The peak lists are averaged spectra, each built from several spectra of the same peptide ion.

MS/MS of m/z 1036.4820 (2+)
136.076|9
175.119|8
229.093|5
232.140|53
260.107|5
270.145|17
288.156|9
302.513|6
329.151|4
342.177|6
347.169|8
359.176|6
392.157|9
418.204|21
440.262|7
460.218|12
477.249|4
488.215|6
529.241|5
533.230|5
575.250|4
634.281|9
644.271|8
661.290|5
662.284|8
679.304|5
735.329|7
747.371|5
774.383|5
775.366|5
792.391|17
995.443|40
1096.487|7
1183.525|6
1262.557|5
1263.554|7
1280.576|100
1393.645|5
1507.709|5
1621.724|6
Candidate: SSIYGGNLPSTPYTTDAN[Deamidated]GR, firm, 99%
Elemental formula: C88H134N24O34 | Calculated monoisotopic mass: 2070.9494 Da | Explained intensity: 85% | Source protein: Probable pyruvate-flavodoxin oxidoreductase (ydbK, P52647) | Position in protein: 848-867 | Residues the ladder does not order: S1-I3, P12-Y13
Marked peaks:
  136.076 imm. Y
  175.119 y1
  229.093 int. GGN
  232.140 y2
  270.145 b3-H2O
  288.156 b3
  329.151 y3-H2O
  342.177 int. GGNL
  347.169 y3
  392.157 int. YGGN
  418.204 y4
  533.230 y5
  634.281 y6
  661.290 b7-H2O
  662.284 b7-NH3
  679.304 b7
  735.329 y7
  774.383 b8-H2O
  775.366 b8-NH3
  792.391 b8
  995.443 y9
  1096.487 y10
  1183.525 y11
  1262.557 y12-H2O
  1263.554 y12-NH3
  1280.576 y12
  1393.645 y13
  1507.709 y14
  1621.724 y16

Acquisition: Sampled organism(s): Escherichia coli. Fragmentation method: HCD.